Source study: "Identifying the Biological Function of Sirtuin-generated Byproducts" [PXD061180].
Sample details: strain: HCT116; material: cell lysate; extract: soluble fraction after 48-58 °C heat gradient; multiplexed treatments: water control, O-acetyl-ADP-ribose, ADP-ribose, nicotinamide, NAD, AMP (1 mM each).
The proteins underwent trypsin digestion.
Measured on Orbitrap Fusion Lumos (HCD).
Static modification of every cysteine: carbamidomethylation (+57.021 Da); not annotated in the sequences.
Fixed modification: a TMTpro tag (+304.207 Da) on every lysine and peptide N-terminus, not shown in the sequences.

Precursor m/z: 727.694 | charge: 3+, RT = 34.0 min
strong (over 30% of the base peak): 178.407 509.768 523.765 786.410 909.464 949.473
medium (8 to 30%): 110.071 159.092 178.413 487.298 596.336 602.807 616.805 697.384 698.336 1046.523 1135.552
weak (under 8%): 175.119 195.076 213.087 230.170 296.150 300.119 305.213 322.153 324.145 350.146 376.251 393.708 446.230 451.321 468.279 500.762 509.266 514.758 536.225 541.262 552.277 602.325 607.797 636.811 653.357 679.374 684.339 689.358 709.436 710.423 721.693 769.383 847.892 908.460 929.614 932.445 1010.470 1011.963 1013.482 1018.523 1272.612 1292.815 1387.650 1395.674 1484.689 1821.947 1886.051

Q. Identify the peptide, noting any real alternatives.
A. YQTPDHWYPSDLQAR
Confidence in the match: secure
Also possible: none

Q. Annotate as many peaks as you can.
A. 175.119 [y1 +R] | 487.298 [y4 +LQA] | 602.325 [y5 +D] | 689.358 [y6 +S] | 786.410 [y7 +P] | 393.708 [y7++] | 949.473 [y8 +Y] | 1135.552 [y9 +W] | 1272.612 [y10 +H] | 636.811 [y10++] | 1387.650 [y11 +D] | 1484.689 [y12 +P] | 468.279 [b1 +Y] | 596.336 [b2 +Q] | 697.384 [b3 +T] | 909.464 [b5 +PD] | 1046.523 [b6 +H] | 523.765 [b6++] | 616.805 [b7++ +W] | 1395.674 [b8 +Y] | 698.336 [b8++] | 847.892 [b11++ +PSD] | 769.383 [y7-NH3] | 932.445 [y8-NH3] | 679.374 [b3-H2O] | 514.758 [b6-H2O++] | 607.797 [b7-H2O++] | 1018.523 [a6] | 721.693 [parent-H2O+++] | 213.087 [PD internal] | 296.150 [HW-CO internal] | 300.119 [PSD internal] | 324.145 [HW internal] | 350.146 [PDH internal] | 536.225 [PDHW internal] | 541.262 [PSDLQ internal] | 110.071 [imm. H] | 159.092 [imm. W] | 305.213 [cleaved tag]

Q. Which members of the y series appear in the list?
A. y1, y4, y5, y6, y7, y8, y9, y10, y11 and y12.

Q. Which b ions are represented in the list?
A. b1, b2, b3, b5, b6, b7, b8 and b11.

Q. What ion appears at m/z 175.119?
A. The peak at m/z 175.119 comes from y1, that is, the last residue (R), charge 1+.

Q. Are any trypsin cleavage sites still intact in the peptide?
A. The peptide contains none.